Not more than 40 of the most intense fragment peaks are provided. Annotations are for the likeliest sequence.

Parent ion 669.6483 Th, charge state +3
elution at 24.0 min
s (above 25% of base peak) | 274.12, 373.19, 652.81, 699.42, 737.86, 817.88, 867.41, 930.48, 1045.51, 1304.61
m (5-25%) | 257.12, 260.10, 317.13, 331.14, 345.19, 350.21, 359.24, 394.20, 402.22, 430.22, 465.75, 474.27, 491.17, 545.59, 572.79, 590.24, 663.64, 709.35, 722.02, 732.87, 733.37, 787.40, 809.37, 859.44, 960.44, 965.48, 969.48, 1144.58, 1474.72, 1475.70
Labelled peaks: {"y3": 359.24, "y4": 474.27, "y6": 699.42, "y6^2+": 350.21, "y7": 859.44, "y8": 930.48, "y8^2+": 465.75, "y9": 1045.51, "y10": 1144.58, "y10^2+": 572.79, "y11": 1304.61, "y11^2+": 652.81, "y12^2+": 709.35, "y13": 1474.72, "y13^2+": 737.86, "y14^2+": 817.88, "y14^3+": 545.59, "y15^2+": 867.41, "b2": 274.12, "b3": 373.19, "b5": 590.24, "y14-17^2+": 809.37, "a3": 345.19, "precursor-18^3+": 663.64, "int. VC(+57.02)": 260.10, "int. VC(+57.02)G": 317.13, "int. C(+57.02)GL": 331.14, "int. C(+57.02)GLC(+57.02)": 491.17}
Top hit: C(+57.02)IVC(+57.02)GLC(+57.02)VDAC(+57.02)PKDAIR
Confidence: confident
Close rivals: none in contention
Modified residues: carbamidomethylation on C1, carbamidomethylation on C4, carbamidomethylation on C7 and carbamidomethylation on C11
Theoretical neutral mass: 2005.9206 Da
Error: +1.2 ppm
Bonds covered: 12 of 16
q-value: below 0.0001
Protein's organism: Myxococcus xanthus
Precursor neutral mass: 2005.923 Da

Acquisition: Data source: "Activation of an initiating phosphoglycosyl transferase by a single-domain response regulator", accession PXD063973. The sample was obtained from Myxococcus xanthus DK 1622. Recorded for this sample: strain: DK1622 background; material: cells. Proteolytic enzyme: trypsin. The spectra come from Orbitrap Exploris 480, and fragmentation was by HCD.